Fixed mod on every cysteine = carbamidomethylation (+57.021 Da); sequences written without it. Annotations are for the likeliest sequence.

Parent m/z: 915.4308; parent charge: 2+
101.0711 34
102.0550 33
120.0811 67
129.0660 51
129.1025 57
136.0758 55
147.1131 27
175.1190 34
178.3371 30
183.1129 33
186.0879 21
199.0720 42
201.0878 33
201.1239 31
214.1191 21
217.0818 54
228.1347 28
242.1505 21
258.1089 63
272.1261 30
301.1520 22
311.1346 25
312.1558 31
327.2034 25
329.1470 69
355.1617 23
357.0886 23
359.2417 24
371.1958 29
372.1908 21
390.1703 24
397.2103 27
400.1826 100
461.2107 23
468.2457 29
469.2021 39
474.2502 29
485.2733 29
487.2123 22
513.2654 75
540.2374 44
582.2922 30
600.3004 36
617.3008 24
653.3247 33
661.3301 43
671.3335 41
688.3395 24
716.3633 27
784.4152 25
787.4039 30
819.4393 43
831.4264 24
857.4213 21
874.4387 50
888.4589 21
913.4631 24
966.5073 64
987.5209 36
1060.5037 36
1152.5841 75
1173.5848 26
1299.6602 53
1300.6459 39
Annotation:
175.1190 y1+ +R
359.2417 y3+ +LA
819.4393 y7+
966.5073 y8+ +F
1152.5841 y9+ +W
1299.6602 y10+ +F
217.0818 b2+ +DT
199.0720 b2-H2O+
101.0711 imm. Q
102.0550 imm. E
120.0811 imm. F
Sequence: DTEGQFWFTMIDLAR - 0.99
Formula: C83H120N20O25S; Matched intensity: 22%; Backbone bonds with an ion: 7 of 14; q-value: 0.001; From protein: Methyl-accepting chemotaxis protein (VC_1248, Q9KSK8); Position in protein: 118-132; Species: Vibrio cholerae; Neutral mass: 1828.847 Da; Stretches of unproven order: D1-T2, E3-Q5, T9-D12, L13-A14

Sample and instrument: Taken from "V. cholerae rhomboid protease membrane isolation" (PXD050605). Species of origin: Vibrio cholerae O1 biovar El Tor str. N16961. The digestion used trypsin. Source instrument: Orbitrap Fusion Lumos.